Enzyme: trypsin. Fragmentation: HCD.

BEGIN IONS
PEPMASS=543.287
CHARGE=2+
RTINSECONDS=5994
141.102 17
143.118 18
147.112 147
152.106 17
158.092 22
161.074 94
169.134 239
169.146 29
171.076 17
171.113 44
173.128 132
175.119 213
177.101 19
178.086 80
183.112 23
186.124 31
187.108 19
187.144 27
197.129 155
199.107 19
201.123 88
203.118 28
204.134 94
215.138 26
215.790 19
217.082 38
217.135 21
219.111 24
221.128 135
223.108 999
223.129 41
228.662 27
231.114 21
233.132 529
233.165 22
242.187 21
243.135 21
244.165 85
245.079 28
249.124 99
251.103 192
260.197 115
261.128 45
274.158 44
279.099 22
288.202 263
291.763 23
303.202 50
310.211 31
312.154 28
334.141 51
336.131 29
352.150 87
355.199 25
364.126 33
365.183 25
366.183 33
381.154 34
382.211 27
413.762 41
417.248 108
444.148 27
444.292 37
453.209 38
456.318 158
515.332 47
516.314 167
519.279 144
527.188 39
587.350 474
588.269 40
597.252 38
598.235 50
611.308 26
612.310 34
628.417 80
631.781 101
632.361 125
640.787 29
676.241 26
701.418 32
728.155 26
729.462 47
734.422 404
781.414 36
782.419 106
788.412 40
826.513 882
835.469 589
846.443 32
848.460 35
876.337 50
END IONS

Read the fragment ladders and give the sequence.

For precursor m/z 543.287 and charge 2+: neutral mass 1084.559 Da.

y series, read from the C-terminus, starting from water plus a proton (19.018):
y1 175.119: +156.101 = R
y2 288.202: +113.083 = L/I
y3 417.248: +129.046 = E
y4 516.314: +99.066 = V
y5 587.350: +71.036 = A
y6 734.422: +147.072 = F
y7 835.469: +101.047 = T
Delta (MH+ - last y): 250.10 = a gap consistent with S + Y

Reading from the N-terminal end, the b series starts at a proton (1.007):
b2 251.103: +250.096 = a gap consistent with S + Y
b3 352.150: +101.047 = T

So far the sequence reads [250.096]TFAVELR, with masses in place of the unread parts. Read L as L or I.

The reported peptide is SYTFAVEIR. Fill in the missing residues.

Gap 250.096 -> SY (250.095)
Whole peptide: calculated 1084.555 Da, measured 1084.559.

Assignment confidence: firm
Interpreted peaks:
mz,ion
175.119,y1
288.202,y2
417.248,y3
516.314,y4
587.350,y5
734.422,y6
835.469,y7
251.103,b2
352.150,b3
158.092,y1-NH3
334.141,b3-H2O
223.108,a2